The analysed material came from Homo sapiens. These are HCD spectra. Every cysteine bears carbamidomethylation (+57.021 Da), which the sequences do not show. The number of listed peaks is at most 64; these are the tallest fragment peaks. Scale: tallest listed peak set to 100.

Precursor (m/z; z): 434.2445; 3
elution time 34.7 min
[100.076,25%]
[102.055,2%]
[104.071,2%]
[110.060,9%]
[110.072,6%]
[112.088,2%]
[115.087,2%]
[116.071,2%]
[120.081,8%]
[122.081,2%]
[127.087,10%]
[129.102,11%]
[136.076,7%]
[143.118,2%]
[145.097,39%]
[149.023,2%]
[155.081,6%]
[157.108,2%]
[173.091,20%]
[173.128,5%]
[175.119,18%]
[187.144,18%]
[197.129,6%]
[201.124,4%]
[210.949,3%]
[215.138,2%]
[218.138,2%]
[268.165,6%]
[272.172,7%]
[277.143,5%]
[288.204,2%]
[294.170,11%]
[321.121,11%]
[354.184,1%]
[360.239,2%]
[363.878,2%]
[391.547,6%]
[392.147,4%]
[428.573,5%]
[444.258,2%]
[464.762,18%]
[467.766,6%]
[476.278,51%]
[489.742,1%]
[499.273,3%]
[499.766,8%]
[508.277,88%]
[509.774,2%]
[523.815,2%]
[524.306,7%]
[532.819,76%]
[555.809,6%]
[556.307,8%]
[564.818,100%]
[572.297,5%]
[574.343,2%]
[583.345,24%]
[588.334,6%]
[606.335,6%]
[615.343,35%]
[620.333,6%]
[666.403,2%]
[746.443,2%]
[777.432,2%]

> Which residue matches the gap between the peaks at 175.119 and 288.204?
Observed 113.085, residue mass 113.084, matched to leucine or isoleucine (L/I).

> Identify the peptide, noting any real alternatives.
ATLSSIRHM[+15.9949]IR
P(correct): 99%

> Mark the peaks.
564.818 -> y9 2+, 508.277 -> y8 2+, 532.819 -> y9-CH4SO 2+, 476.278 -> y8-CH4SO 2+, 145.097 -> a2, 615.343 -> y10 2+, 583.345 -> y10-CH4SO 2+, 173.091 -> b2, 175.119 -> y1, 464.762 -> y7 2+, 187.144 -> internal TL-CO, 556.307 -> y9-NH3 2+, 499.766 -> y8-NH3 2+, 155.081 -> b2-H2O, 268.165 -> b3-H2O, 110.072 -> immonium H, 555.809 -> y9-H2O 2+, 606.335 -> y10-H2O 2+, 197.129 -> internal TL-H2O, 173.128 -> internal LS-CO, 572.297 -> y4, 201.124 -> internal LS, 499.273 -> y8-H2O 2+, 112.088 -> immonium R-NH3, 215.138 -> internal TL, 444.258 -> internal SSIR, 157.108 -> y1-H2O, 288.204 -> y2

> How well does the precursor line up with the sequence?
Theoretical m/z 434.2433; mass error +2.7 ppm.

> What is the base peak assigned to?
Assignment for m/z 564.818: y9 2+, i.e. the last 9 residues (LSSIRHMIR), charge 2+.

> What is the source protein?
Large ribosomal subunit protein eL28 (RPL28, P46779), residues 88 to 98.

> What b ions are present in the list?
b2.